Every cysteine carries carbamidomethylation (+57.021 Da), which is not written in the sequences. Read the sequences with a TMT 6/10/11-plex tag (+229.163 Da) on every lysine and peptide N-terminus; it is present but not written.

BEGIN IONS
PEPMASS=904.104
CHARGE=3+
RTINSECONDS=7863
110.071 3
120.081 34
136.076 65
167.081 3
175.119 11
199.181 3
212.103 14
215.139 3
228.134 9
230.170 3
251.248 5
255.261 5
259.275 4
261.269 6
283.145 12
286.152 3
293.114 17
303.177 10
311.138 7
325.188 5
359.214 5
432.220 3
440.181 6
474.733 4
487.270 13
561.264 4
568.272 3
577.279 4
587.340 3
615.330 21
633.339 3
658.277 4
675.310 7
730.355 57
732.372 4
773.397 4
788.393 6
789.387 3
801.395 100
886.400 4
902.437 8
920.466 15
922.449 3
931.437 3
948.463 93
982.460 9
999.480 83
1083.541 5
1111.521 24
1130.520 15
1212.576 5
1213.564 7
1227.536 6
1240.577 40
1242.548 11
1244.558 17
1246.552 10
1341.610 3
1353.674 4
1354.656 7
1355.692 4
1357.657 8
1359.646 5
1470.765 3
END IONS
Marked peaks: 120.081 [immonium F]; 136.076 [immonium Y]; 175.119 [y1]; 212.103 [internal PN]; 228.134 [internal LN]; 230.170 [cleaved tag]; 283.145 [internal FY-CO]; 286.152 [y2-NH3]; 293.114 [internal YE]; 303.177 [y2]; 311.138 [internal FY]; 325.188 [internal PNL]; 359.214 [b1]; 432.220 [y3]; 440.181 [internal FYE]; 487.270 [b2]; 561.264 [y4]; 568.272 [internal PNLNE]; 587.340 [a3]; 615.330 [b3]; 658.277 [y5-NH3]; 675.310 [y5]; 730.355 [b4]; 773.397 [a5]; 788.393 [y6]; 801.395 [b5]; 902.437 [y7]; 920.466 [a6]; 931.437 [b6-NH3]; 948.463 [b6]; 982.460 [y8-NH3]; 999.480 [y8]; 1111.521 [b7]; 1130.520 [y9]; 1212.576 [a8]; 1227.536 [y10-NH3]; 1240.577 [b8]; 1244.558 [y10]; 1353.674 [b9]; 1357.657 [y11]; 1470.765 [y12]
Candidate peptides:
1. EQQN[Deamidated]AFYEILNMPNLNEEQR (98%)
Modified residues: deamidation on N4 | Molecular formula: C114[13C]4H181N30[15N]O40S | Theoretical neutral mass: 2709.2907 Da | Explained intensity: 87% | Cleavages seen: 19 of 19 | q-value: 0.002 | Taxon: Staphylococcus aureus | Measured neutral mass: 2709.290 Da

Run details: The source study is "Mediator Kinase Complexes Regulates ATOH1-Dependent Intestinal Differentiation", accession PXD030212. The sample was obtained from Mus musculus. The study asks how the Mediator kinases CDK8 and CDK19 control intestinal secretory cell differentiation. Mouse small intestinal organoids lacking both kinases were compared with wild-type organoids by phospho-proteomics, and Mediator and SWI/SNF interactors were identified by immunoprecipitation (MED1, MED12, ARID1A, IgG controls). The one deposited run is a TMT-multiplexed mix of conditions. Conditions of this sample: material: small intestinal organoids. Proteins were subjected to digestion with trypsin. Mass spectrometer: Orbitrap Exploris 480.